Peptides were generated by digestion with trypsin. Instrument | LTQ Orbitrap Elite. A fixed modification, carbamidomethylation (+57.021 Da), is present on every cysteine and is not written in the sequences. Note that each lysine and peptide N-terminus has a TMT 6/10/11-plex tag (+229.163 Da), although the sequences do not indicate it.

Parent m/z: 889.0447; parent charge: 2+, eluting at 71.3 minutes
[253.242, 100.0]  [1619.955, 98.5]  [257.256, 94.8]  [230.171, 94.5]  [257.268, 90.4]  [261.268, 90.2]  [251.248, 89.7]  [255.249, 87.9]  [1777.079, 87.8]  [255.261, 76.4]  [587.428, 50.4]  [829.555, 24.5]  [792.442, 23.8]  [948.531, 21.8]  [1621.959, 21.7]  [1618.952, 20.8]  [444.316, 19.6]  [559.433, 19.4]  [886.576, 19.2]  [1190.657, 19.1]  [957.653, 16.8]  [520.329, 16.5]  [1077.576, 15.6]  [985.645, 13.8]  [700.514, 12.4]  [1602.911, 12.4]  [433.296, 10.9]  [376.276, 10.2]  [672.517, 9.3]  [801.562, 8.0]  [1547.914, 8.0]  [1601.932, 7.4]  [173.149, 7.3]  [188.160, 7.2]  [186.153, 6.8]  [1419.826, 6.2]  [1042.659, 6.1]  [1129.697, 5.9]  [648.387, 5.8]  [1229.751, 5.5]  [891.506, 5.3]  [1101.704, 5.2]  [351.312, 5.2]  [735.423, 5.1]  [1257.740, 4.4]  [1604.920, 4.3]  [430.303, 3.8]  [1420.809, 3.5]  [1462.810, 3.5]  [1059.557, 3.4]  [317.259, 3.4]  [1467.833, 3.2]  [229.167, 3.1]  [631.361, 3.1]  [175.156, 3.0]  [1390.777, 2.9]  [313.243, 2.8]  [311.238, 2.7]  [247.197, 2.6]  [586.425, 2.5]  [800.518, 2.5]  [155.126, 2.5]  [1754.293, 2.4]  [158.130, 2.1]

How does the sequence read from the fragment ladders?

The precursor is at m/z 889.0447, its charge is 2+, and its neutral mass is 1776.075 Da.

y series, read from the C-terminus, beginning at water plus a proton (19.018):
y1 376.276: +357.258 = K(+229.16)
y2 433.296: +57.020 = G
y3 520.329: +87.033 = S
y4 648.387: +128.058 = Q
y5 735.423: +87.036 = S
y6 792.442: +57.019 = G
y7 891.506: +99.064 = V
y8 948.531: +57.025 = G
y9 1077.576: +129.045 = E
y10 1190.657: +113.081 = L/I
From the last y ion to the intact peptide (MH+): 586.43 = K(+229.16) with the terminal +229.16

Start at 1.007 (a proton) and follow the b series from the N-terminus:
b1 587.428: +586.421 = K(+229.16) with the terminal +229.16
b2 700.514: +113.086 = L/I
b3 829.555: +129.041 = E
b4 886.576: +57.021 = G
b5 985.645: +99.069 = V
b6 1042.659: +57.014 = G
b7 1129.697: +87.038 = S

The peptide comes out as KIEGVGSQSGK, calculated mass 1776.071 Da. The steps do not tell L from I, so the letters chosen there are not shown by the ladders.

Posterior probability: 99%
Annotation:
376.276,y1
433.296,y2
520.329,y3
648.387,y4
735.423,y5
792.442,y6
891.506,y7
948.531,y8
1077.576,y9
1190.657,y10
587.428,b1
700.514,b2
829.555,b3
886.576,b4
985.645,b5
1042.659,b6
1129.697,b7
631.361,y4-NH3
1059.557,y9-H2O
559.433,a1
672.517,a2
801.562,a3
957.653,a5
1101.704,a7
1777.079,precursor
230.171,whole tag